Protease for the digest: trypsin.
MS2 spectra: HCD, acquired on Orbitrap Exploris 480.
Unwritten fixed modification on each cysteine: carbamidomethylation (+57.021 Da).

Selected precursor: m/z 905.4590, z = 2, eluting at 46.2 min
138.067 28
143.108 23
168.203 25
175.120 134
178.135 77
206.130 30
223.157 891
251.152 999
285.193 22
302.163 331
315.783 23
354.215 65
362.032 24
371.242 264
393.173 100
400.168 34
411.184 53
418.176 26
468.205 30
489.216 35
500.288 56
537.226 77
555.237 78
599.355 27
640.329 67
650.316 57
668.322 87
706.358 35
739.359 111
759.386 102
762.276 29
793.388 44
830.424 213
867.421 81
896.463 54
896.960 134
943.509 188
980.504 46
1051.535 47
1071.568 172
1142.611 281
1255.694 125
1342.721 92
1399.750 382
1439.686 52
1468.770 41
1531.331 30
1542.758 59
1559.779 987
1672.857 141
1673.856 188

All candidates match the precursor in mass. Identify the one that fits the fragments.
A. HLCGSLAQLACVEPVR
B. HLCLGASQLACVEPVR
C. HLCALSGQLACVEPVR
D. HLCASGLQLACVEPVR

A fits best. b and y ions with a match: 24 for A, 18 for B, 18 for C and 18 for D.

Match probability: 99%
Explained peaks: y1 (175.120), a2 (223.157), b2 (251.152), y3-NH3 (354.215), y3 (371.242), b3-H2O (393.173), b3 (411.184), int. LCGS (418.176), b4 (468.205), y4 (500.288), b5-H2O (537.226), b5 (555.237), y5 (599.355), a6 (640.329), b6-H2O (650.316), b6 (668.322), b7 (739.359), y6 (759.386), y7 (830.424), b8 (867.421), prec-H2O++ (896.463), y8 (943.509), b9 (980.504), b10 (1051.535), y9 (1071.568), y10 (1142.611), y11 (1255.694), y12 (1342.721), y13 (1399.750), b13 (1439.686), y14-NH3 (1542.758), y14 (1559.779), y15 (1672.857), y15 M+1 (1673.856)